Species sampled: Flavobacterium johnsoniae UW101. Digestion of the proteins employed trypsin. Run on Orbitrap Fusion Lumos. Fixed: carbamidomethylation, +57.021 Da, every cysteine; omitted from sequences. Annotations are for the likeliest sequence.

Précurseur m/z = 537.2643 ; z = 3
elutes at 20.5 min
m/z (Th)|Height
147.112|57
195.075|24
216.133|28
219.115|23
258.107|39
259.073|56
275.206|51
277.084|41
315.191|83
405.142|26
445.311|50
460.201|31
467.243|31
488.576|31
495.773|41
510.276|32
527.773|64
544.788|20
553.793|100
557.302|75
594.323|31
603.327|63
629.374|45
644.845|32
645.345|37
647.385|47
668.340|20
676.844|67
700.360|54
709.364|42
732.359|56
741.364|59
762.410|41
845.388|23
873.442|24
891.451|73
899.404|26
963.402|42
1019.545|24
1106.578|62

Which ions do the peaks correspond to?
147.11 = y1; 216.13 = internal SK; 258.11 = b3; 259.07 = internal EM(+15.99)-H2O; 275.21 = y2; 277.08 = internal EM(+15.99); 405.14 = b4; 445.31 = y4; 460.20 = internal SKED; 510.28 = y8 2+; 544.79 = y9-H2O 2+; 553.79 = y9 2+; 594.32 = y10-H2O 2+; 603.33 = y10 2+; 644.85 = y11-CH4SO 2+; 645.35 = y11-CH4SO 2+ isotope; 647.39 = y5; 676.84 = y11 2+; 709.36 = y12-CH4SO 2+; 732.36 = y12-H2O 2+; 741.36 = y12 2+; 762.41 = y6; 873.44 = y7-H2O; 891.45 = y7; 899.40 = b9-CH4SO; 963.40 = b9; 1019.55 = y8; 1106.58 = y9

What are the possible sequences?
  GAEM(+15.99)VSKEDW(+15.99)GLKK [high]

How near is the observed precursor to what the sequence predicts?
Error -6.6 ppm vs. calculated m/z 537.2679.

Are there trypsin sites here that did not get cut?
The number of missed sites is 2: after K7 and K13.

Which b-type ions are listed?
b3, b4 and b9.